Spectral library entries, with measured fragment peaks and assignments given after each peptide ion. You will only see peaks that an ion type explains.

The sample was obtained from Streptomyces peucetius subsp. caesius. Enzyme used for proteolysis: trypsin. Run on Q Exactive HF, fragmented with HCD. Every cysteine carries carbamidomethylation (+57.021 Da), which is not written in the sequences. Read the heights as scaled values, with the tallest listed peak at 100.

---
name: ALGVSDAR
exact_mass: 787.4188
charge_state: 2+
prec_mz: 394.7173
moz: [72.082, 86.097, 157.134, 158.092, 171.113, 175.119, 185.128, 242.150, 246.156, 448.215, 547.282, 604.307]
ab: [13, 83, 100, 6, 4, 15, 31, 12, 50, 13, 5, 39]
ion: ["immonium V", "immonium L/I", "a2", "y1-NH3", "internal-LG", "y1", "b2", "b3", "y2", "y4", "y5", "y6"]
Chance of being right: 0.99

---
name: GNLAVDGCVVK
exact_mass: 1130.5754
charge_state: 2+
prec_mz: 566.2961
moz: [84.081, 86.097, 129.102, 130.086, 133.043, 143.118, 147.113, 155.045, 157.133, 171.113, 172.072, 185.128, 246.180, 257.161, 267.149, 268.128, 285.156, 317.129, 333.086, 339.165, 345.248, 356.193, 432.154, 562.299, 677.330, 776.397, 847.437]
ab: [12, 67, 16, 9, 7, 5, 9, 23, 9, 16, 100, 10, 15, 15, 6, 5, 53, 9, 15, 12, 5, 6, 14, 27, 41, 58, 44]
ion: ["immonium K-NH3", "immonium L/I", "y1-H2O", "y1-NH3", "immonium C(cam)", "internal-AV-CO", "y1", "b2-NH3", "internal-LA-CO", "internal-AV", "b2", "internal-LA", "y2", "a3", "b3-H2O", "b3-NH3", "b3", "internal-GCV", "internal-DGC", "y6^2", "y3", "b4", "internal-VDGC", "y5", "y6", "y7", "y8"]
Chance of being right: 0.99

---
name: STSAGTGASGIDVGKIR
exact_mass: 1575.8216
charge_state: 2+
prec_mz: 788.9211
moz: [131.082, 159.077, 161.092, 171.076, 175.119, 189.087, 198.088, 216.098, 258.109, 276.119, 288.203, 317.145, 329.146, 386.168, 472.783, 473.322, 487.213, 536.810, 544.235, 572.388, 587.330, 606.841, 615.276, 615.846, 651.360, 685.872, 687.416, 694.878, 779.919, 780.414, 800.501, 857.521, 944.553, 1015.591, 1072.612, 1173.657, 1212.666, 1230.683, 1301.720, 1388.746]
ab: [7, 18, 12, 27, 32, 20, 7, 10, 58, 8, 20, 10, 25, 8, 7, 34, 9, 12, 7, 72, 7, 9, 7, 17, 11, 10, 39, 20, 9, 13, 11, 49, 96, 37, 100, 36, 12, 69, 12, 9]
ion: ["internal-SA-CO", "internal-SA", "a2", "b2-H2O", "y1", "b2", "internal-SAG-H2O", "internal-SAG", "b3-H2O", "b3", "y2", "internal-TSAG", "b4-H2O", "b5-H2O", "y9^2", "y4", "b6-H2O", "y11^2", "b7-H2O", "y5", "y12^2", "y13-H2O^2", "b8-H2O", "y13^2", "y14^2", "y15-H2O^2", "y6", "y15^2", "parent-H2O^2", "parent-H2O^2 M+1", "y7", "y8", "y9", "y10", "y11", "y12", "y13-H2O", "y13", "y14", "y15"]
Chance of being right: 0.99

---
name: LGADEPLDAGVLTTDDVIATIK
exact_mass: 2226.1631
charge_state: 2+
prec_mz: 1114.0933
moz: [171.113, 183.149, 187.072, 211.144, 227.103, 228.134, 242.150, 244.093, 245.076, 260.198, 326.171, 339.166, 342.130, 357.177, 361.244, 373.137, 397.211, 414.272, 432.282, 454.233, 458.226, 468.211, 486.221, 545.366, 553.301, 565.264, 583.272, 644.437, 696.355, 793.371, 811.388, 871.480, 874.488, 882.421, 975.535, 1038.510, 1076.583, 1189.668, 1288.727, 1345.763, 1416.789, 1531.821, 1644.908, 1741.978]
ab: [28, 33, 12, 26, 10, 10, 17, 36, 35, 15, 100, 12, 10, 45, 27, 27, 29, 10, 57, 28, 23, 14, 31, 35, 32, 12, 14, 21, 15, 10, 18, 11, 13, 15, 32, 11, 67, 88, 22, 79, 52, 46, 13, 47]
ion: ["b2", "internal-PL-CO", "internal-AD", "internal-PL", "internal-EP", "internal-AGV", "b3", "internal-GAD", "internal-DE", "y2", "internal-PLD", "b4-H2O", "internal-DEP", "b4", "y3", "internal-GADE", "internal-PLDA", "y4-H2O", "y4", "internal-PLDAG", "a5", "b5-H2O", "b5", "y5", "internal-PLDAGV", "b6-H2O", "b6", "y6", "b7", "b8-H2O", "b8", "y17^2", "y8", "b9", "y9", "b11", "y10", "y11", "y12", "y13", "y14", "y15", "y16", "y17"]
Chance of being right: 0.99